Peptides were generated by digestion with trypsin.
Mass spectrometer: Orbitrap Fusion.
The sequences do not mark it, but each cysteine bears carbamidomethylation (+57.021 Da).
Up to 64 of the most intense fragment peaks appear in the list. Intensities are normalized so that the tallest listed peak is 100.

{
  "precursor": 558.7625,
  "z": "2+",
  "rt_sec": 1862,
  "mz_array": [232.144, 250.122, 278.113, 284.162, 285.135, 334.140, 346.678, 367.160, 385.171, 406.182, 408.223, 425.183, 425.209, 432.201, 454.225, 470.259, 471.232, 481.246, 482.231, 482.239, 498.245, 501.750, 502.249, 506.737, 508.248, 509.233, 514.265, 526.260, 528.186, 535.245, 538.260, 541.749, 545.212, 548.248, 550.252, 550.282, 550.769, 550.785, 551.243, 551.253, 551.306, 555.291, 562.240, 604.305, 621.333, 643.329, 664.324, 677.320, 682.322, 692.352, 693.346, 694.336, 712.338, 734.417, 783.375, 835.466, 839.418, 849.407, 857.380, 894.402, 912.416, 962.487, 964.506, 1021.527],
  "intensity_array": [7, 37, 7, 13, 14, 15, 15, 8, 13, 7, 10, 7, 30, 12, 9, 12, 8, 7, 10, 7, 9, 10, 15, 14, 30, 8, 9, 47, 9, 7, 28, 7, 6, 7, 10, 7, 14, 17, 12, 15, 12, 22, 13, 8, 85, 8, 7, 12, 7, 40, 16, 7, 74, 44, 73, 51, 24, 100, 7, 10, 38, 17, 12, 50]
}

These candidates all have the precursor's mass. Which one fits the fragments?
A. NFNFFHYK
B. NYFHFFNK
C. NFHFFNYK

Option B. b and y ions matched: 1 for A, 9 for B and 1 for C.

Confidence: very likely
Explained peaks:
a_2 250.12
b_2 278.11
y_5(2+) 346.68
y_3 408.22
b_3 425.18
y_7(2+) 501.75
b_4-NH3 545.21
precursor-NH3(2+) 550.25
y_4 555.29
b_4 562.24
y_5 692.35
y_6 839.42
Probable second peptide in the scan: GFEAWTSYR (2+), giving b_3 334.14, y_4 526.26, y_5 712.34, y_6 783.38, y_7 912.42